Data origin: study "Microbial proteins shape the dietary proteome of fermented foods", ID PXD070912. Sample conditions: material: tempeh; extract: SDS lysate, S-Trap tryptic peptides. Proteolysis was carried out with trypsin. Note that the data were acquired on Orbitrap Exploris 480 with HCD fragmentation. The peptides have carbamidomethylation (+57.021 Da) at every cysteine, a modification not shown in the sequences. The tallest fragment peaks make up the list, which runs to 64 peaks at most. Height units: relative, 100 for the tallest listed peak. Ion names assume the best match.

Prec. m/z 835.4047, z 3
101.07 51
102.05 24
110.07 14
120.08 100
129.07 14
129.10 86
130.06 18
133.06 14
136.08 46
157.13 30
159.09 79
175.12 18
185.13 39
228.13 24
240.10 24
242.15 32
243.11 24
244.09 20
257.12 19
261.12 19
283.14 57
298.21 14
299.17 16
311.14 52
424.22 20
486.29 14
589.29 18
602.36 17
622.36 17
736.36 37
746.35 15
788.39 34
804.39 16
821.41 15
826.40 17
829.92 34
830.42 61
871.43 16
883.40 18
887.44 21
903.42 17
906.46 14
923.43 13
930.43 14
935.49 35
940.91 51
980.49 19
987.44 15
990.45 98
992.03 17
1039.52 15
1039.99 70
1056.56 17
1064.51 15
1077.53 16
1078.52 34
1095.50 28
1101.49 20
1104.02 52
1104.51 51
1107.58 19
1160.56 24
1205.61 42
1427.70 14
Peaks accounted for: 175.12 is y1 +R, 788.39 is y7, 903.42 is y8 +D, 746.35 is y13^2, 883.40 is y15^2 +CN, 940.91 is y16^2 +N[+0.9840], 990.45 is y17^2 +V, 1039.99 is y18^2 +V, 1104.02 is y19^2 +Q, 1160.56 is y20^2 +I, 185.13 is b2 +AL, 298.21 is b3 +I, 887.44 is b16^2, 1095.50 is y19-17^2, 157.13 is a2, 101.07 is immonium Q, 102.05 is immonium E, 120.08 is immonium F
Interpretation: ALIQVVN[+0.9840]CNGERVFDGELQEGR
Conf.: likely
Alternatives: ALIQVVNCN[+0.9840]GERVFDGELQEGR (unlikely)
The site of the modification is ambiguous.
Precursor neutral mass: 2503.192 Da